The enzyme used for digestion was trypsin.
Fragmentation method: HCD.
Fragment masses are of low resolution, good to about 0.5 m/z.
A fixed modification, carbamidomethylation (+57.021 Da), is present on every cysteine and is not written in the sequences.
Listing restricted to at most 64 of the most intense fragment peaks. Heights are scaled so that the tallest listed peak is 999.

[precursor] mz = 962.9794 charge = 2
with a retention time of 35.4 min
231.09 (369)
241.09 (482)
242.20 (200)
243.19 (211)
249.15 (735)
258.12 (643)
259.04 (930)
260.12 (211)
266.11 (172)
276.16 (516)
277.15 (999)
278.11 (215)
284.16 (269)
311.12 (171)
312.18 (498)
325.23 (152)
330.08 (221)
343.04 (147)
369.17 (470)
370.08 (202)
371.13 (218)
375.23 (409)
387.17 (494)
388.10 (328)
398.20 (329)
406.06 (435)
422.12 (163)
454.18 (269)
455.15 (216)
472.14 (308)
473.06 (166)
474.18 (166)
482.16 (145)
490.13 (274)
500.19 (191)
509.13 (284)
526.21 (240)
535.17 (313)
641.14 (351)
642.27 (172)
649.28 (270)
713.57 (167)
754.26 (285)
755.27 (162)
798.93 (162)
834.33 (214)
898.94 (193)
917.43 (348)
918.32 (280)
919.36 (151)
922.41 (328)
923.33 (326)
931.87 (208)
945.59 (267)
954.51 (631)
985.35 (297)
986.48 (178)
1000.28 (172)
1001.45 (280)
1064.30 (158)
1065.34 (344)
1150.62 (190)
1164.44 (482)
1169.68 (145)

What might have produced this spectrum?
  EEAGIEPVDRPEIDVEK | 0.99

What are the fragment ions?
231.09 a2, 241.09 b2-H2O, 259.04 b2, 276.16 y2, 312.18 b3-H2O, 330.08 b3, 369.17 b4-H2O, 375.23 y3, 387.17 b4, 482.16 b5-H2O, 490.13 y4, 500.19 b5, 713.57 y12++, 922.41 b9-H2O

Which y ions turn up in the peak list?
y2, y3, y4 and y12.

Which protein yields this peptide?
Trigger factor (tig, P80698), residues 81 to 97.